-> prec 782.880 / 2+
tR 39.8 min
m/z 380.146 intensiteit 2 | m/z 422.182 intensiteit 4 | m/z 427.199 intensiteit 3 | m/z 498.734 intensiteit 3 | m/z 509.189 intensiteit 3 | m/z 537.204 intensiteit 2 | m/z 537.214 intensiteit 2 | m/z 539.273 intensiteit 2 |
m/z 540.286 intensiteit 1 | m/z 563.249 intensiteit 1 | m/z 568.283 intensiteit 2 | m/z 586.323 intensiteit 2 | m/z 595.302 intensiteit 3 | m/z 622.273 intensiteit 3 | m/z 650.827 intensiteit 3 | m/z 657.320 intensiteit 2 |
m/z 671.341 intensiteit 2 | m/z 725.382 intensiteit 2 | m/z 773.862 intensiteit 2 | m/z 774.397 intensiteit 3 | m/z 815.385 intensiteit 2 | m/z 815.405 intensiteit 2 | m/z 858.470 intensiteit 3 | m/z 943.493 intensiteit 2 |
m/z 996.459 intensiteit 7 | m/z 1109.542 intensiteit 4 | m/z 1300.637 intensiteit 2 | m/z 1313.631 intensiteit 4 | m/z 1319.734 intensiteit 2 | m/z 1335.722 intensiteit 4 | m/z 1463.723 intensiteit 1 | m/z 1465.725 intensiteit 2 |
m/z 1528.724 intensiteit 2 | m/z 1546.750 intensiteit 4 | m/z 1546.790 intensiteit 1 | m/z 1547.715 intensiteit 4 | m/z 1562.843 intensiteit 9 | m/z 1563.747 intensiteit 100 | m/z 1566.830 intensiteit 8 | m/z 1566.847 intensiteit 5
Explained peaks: 671.34 [y5], 943.49 [y8 +KGS], 1300.64 [y11 +DEI], 650.83 [y11²⁺], 1463.72 [y12 +Y], 380.15 [b3 +TYD], 509.19 [b4 +E], 622.27 [b5 +I]
Potential peptides:
1) TYDEIKGSPYYTK, 90%
Calculated mass: 1563.7457 Da
Bonds covered: 6 of 12
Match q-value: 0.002
Neutral mass: 1563.745 Da
Termini: one end was not made by the enzyme
Residues the ladder does not order: K6-S8, P9-K13

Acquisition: Sampled organism(s): Chryseobacterium nematophagum. Conditions of this sample: material: culture supernatant (secreted proteins); time: overnight culture; extract: TCA precipitation. The enzyme used for digestion was trypsin. Recorded on timsTOF HT.